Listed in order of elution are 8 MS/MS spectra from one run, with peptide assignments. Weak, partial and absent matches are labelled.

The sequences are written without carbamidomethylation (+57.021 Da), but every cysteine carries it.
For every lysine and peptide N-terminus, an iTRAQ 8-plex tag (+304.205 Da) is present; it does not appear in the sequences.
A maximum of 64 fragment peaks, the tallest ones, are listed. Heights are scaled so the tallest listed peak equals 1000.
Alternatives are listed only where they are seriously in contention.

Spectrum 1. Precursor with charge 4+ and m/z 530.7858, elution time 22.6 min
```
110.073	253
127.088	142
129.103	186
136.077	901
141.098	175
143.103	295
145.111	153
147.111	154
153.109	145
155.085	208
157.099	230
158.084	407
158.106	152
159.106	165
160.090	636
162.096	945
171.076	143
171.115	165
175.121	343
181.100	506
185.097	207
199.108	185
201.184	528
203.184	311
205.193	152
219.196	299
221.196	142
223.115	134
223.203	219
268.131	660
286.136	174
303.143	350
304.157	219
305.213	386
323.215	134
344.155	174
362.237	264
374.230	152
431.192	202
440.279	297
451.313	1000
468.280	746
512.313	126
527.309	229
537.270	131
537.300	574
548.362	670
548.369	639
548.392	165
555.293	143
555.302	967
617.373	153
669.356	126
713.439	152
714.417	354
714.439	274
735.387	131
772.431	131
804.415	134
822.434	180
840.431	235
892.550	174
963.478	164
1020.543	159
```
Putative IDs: unknown
Neutral mass: 2119.114 Da

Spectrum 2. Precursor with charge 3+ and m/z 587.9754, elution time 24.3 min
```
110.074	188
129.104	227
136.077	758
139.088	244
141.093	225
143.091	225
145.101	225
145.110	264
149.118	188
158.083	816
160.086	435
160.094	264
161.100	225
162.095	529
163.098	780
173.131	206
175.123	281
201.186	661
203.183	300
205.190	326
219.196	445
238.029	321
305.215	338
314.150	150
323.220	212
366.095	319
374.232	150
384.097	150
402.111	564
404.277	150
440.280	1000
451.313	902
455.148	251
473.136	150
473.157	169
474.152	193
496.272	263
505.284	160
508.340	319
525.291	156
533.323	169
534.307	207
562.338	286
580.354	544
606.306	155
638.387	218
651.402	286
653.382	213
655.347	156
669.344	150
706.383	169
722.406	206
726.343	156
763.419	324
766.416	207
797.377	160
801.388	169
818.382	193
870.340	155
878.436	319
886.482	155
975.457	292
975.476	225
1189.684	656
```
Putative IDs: none found
Neutral mass: 1760.904 Da

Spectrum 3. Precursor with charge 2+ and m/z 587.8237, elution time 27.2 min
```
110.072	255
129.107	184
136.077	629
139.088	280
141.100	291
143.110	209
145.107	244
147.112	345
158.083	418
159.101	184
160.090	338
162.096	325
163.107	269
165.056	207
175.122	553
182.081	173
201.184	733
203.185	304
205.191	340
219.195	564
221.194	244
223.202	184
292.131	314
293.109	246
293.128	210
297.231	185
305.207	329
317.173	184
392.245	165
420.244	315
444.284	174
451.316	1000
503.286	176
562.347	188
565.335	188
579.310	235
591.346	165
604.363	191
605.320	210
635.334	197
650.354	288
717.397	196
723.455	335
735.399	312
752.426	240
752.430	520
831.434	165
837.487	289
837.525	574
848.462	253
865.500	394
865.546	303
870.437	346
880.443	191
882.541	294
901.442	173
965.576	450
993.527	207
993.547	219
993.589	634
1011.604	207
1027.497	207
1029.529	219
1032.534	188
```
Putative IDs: unidentified
Neutral mass: 1173.633 Da

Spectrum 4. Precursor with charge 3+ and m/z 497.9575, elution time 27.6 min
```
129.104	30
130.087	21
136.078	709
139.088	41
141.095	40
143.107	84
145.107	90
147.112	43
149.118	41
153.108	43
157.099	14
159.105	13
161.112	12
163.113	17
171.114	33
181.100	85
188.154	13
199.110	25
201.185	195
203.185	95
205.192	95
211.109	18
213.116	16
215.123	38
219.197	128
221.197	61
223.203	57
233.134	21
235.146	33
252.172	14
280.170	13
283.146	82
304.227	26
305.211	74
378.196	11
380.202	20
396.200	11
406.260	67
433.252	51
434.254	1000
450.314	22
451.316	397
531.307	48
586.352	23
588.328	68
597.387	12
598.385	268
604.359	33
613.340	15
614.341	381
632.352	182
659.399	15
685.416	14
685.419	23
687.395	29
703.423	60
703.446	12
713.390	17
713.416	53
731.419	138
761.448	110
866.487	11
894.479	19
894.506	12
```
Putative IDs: unknown
Neutral mass: 1490.851 Da

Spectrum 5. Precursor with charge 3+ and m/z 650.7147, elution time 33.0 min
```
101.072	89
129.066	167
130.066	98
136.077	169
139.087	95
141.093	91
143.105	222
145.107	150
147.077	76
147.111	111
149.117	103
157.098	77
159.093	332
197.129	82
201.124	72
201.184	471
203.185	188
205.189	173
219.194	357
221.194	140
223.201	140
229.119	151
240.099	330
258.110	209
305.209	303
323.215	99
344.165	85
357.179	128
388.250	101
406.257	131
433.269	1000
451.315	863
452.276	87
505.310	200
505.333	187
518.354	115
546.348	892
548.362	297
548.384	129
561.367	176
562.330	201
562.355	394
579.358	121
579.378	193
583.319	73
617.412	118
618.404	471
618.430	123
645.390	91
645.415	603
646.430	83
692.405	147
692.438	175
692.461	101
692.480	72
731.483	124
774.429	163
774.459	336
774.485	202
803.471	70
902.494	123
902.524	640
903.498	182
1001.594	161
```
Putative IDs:
1) QLVEQVEQIQK - 98%
Neutral mass: 1949.122 Da
Peak identities: 101.072: imm. Q; 305.209: cleaved tag; 433.269: b1; 451.315: y1; 518.354: a2; 546.348: b2; 561.367: y2-H2O; 562.355: y2-NH3; 579.378: y2; 645.415: b3; 692.461: y3; 774.459: b4; 902.524: b5; 1001.594: b6

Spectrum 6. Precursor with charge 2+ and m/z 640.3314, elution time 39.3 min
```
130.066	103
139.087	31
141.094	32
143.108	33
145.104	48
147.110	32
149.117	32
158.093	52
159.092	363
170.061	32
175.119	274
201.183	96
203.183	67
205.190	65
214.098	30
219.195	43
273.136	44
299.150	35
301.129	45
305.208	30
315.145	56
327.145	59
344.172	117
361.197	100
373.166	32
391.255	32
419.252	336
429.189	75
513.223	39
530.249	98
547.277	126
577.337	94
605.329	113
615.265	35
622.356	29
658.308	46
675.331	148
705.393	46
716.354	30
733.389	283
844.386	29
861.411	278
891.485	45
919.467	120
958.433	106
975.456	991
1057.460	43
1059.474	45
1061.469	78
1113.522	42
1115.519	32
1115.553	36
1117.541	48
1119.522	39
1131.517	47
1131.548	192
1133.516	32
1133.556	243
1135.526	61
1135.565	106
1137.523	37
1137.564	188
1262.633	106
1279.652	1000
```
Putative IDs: none found
Neutral mass: 1278.648 Da

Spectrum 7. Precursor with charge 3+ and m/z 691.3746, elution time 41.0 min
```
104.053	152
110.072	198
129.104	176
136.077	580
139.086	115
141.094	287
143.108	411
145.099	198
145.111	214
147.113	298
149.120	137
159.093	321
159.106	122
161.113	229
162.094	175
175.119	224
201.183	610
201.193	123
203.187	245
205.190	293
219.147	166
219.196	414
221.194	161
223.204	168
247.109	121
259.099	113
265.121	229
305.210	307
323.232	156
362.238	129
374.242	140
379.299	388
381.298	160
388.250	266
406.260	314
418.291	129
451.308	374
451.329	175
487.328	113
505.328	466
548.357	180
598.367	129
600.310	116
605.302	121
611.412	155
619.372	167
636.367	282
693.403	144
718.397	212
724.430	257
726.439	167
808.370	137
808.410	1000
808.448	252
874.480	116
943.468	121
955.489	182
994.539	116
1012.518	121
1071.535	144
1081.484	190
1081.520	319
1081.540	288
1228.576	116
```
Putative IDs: unknown
Neutral mass: 2071.102 Da

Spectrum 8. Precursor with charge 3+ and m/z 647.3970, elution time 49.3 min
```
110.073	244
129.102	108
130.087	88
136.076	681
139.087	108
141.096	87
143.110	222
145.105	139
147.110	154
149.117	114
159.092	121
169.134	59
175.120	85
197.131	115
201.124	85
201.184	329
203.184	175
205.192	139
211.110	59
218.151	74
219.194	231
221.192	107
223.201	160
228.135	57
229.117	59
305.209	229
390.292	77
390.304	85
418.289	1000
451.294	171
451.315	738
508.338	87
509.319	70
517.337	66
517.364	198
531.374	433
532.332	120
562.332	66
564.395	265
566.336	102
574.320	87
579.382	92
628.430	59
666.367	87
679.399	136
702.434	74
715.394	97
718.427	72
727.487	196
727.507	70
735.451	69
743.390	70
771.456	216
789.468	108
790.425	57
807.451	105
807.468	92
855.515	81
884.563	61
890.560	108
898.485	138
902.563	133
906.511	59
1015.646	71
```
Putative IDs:
1) LLPVYLNCVLK - 85%
Neutral mass: 1939.169 Da
Peak identities: 136.076: imm. Y; 305.209: cleaved tag; 390.304: a1; 418.289: b1; 451.315: y1; 531.374: b2; 564.395: y2; 628.430: b3; 727.507: b4; 890.560: b5

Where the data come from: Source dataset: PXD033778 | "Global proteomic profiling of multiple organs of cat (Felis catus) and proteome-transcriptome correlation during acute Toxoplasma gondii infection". Sample from Felis catus. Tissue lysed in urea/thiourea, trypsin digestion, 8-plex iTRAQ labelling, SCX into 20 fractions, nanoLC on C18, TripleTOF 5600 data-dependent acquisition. The sample: time: 7 days post-infection. Digested with trypsin. The experiment used TripleTOF 5600 as its mass spectrometer.